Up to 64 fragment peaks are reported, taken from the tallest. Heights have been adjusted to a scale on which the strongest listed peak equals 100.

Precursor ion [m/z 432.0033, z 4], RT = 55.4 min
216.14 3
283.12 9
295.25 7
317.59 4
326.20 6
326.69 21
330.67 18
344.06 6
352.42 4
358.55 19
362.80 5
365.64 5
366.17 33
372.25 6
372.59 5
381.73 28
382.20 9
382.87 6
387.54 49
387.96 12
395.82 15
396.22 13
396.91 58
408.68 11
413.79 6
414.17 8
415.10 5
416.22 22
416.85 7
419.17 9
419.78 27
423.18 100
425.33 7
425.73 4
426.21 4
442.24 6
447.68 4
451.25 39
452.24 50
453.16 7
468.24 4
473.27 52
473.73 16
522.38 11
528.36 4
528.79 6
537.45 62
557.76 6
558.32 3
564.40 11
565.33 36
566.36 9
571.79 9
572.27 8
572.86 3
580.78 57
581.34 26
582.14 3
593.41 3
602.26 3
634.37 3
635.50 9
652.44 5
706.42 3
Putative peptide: [TMTpro]-FLSQNTHAAK[TMTpro]
Confidence in the match: 0.99
Modified residues: a TMTpro tag on the N-terminus and a TMTpro tag on K10
Formula: C65[13C]14H127N17[15N]4O21
Theoretical neutral mass: 1723.9866 Da
Explained intensity: 40%
From protein: ATP synthase subunit beta (atpD, A0ABY3WJ22)
Neutral mass: 1723.984 Da
Annotated peaks:
mz,ion
387.54,y8(3+)
416.22,y5(2+)
451.25,y1
452.24,b1
453.16,b1 13C
473.27,y6(2+)
522.38,y2
537.45,y7(2+) or a2
565.33,b2
566.36,b2 13C
580.78,y8(2+)
593.41,y3
634.37,b3-18
652.44,b3

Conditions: The sample was sourced from Streptomyces formicae. Sample details: material: whole-cell biomass; medium: SFM agar; time: 5 days growth. Enzymatic digestion was performed using trypsin. How were the spectra acquired? On Orbitrap Eclipse, using CID. The fragment scans are low resolution (about ±0.5 m/z).